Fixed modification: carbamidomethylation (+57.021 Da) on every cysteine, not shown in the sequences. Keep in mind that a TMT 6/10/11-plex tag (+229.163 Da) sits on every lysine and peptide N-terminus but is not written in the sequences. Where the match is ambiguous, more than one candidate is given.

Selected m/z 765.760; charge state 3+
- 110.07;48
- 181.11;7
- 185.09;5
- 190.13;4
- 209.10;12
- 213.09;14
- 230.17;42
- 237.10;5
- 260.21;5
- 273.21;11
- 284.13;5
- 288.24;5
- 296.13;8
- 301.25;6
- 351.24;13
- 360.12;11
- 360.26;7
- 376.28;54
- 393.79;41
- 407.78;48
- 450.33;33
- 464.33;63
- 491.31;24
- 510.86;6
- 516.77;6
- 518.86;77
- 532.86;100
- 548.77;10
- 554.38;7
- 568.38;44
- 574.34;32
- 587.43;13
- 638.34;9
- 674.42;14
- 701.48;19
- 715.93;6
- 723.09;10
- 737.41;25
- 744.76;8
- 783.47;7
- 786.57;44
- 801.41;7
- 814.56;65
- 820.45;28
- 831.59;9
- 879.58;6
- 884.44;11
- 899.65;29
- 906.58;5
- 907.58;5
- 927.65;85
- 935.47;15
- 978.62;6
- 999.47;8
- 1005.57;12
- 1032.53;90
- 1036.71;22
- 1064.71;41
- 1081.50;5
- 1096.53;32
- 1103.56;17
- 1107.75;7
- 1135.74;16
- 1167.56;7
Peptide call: KGGLLHAPDM[+15.9949]YM[+15.9949]DK
Probability correct: 99%
Next best: none close
Theoretical neutral mass: 2294.2371 Da
Share of listed intensity explained: 68%
Bond coverage: 11 of 13
Residues the ladder does not order: P8-D9
Fragment matches:
- 376.28: y_1
- 491.31: y_2
- 638.34: y_3
- 801.41: y_4
- 587.43: b_1
- 701.48: b_3
- 351.24: b_3++
- 814.56: b_4
- 407.78: b_4++
- 927.65: b_5
- 464.33: b_5++
- 1064.71: b_6
- 532.86: b_6++
- 1135.74: b_7
- 568.38: b_7++
- 674.42: b_9++
- 574.34: y_3-CH4SO
- 737.41: y_4-CH4SO
- 884.44: y_5-CH4SO
- 999.47: y_6-CH4SO
- 1096.53: y_7-CH4SO
- 1167.56: y_8-CH4SO
- 786.57: a_4
- 899.65: a_5
- 1036.71: a_6
- 1107.75: a_7
- 181.11: internal-HA-CO
- 185.09: internal-PD-CO
- 209.10: internal-HA
- 213.09: internal-PD
- 284.13: internal-APD
- 360.12: internal-PDM[+15.9949]
- 110.07: immonium H
- 230.17: whole tag

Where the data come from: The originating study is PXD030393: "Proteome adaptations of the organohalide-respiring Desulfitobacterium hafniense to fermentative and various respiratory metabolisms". In terms of species, the sample is from Desulfitobacterium hafniense DCB-2. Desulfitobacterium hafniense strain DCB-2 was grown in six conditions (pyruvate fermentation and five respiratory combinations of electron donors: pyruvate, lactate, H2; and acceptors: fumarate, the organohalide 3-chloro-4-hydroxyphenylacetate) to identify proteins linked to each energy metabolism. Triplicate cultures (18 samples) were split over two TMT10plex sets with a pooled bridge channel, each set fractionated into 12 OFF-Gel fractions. Sample conditions: strain: DCB-2; material: cells; extract: OFF-Gel peptide fraction; fraction: 09. Digestion: trypsin. Fragmentation by HCD; spectra measured on Orbitrap Fusion Lumos.